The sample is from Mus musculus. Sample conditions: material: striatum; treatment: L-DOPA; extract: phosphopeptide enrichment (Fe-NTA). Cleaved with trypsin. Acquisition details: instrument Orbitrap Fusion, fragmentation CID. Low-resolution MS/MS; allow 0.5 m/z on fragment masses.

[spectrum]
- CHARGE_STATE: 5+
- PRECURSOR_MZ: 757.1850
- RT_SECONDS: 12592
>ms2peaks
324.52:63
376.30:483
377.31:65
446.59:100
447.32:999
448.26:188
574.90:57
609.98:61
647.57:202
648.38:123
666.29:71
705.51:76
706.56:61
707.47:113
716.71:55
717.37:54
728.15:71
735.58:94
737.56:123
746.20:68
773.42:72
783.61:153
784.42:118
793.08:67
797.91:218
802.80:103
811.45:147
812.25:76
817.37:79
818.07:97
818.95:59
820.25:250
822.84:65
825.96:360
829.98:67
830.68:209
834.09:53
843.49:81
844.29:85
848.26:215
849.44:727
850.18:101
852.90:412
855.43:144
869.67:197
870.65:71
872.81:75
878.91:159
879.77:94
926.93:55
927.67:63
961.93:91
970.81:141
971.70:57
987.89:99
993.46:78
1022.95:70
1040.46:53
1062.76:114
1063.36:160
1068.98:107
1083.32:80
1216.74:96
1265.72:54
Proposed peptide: (+229.16)-HLSNVSSTGS(+79.97)IDMVDSPQLATLADEVSASLAK(+229.16) (confidence 0.30); else (+229.16)-HLSNVSS(+79.97)TGSIDMVDSPQLATLADEVSASLAK(+229.16) (confidence 0.15); else (+229.16)-HLSNVSST(+79.97)GSIDMVDSPQLATLADEVSASLAK(+229.16) (confidence 0.15); else (+229.16)-HLSNVS(+79.97)STGSIDMVDSPQLATLADEVSASLAK(+229.16) (confidence 0.10); else another sequence or form (confidence 0.30)
The doubt is over which residue is modified.
Fragment annotation (best match): 376.30 (y1) | 377.31 (y1 13C) | 447.32 (y2) | 448.26 (y2 13C) | 574.90 (y9²⁺) | 647.57 (y4) | 705.51 (b12-H3PO4²⁺) | 737.56 (precursor-H3PO4⁵⁺) | 820.25 (b13²⁺ or b14-H3PO4²⁺) | 849.44 (b6-H2O) | 869.67 (b14²⁺) | 926.93 (b15²⁺) | 970.81 (b16²⁺) | 1022.95 (y18²⁺) | 1083.32 (b18²⁺) | 1216.74 (b21-H2O²⁺)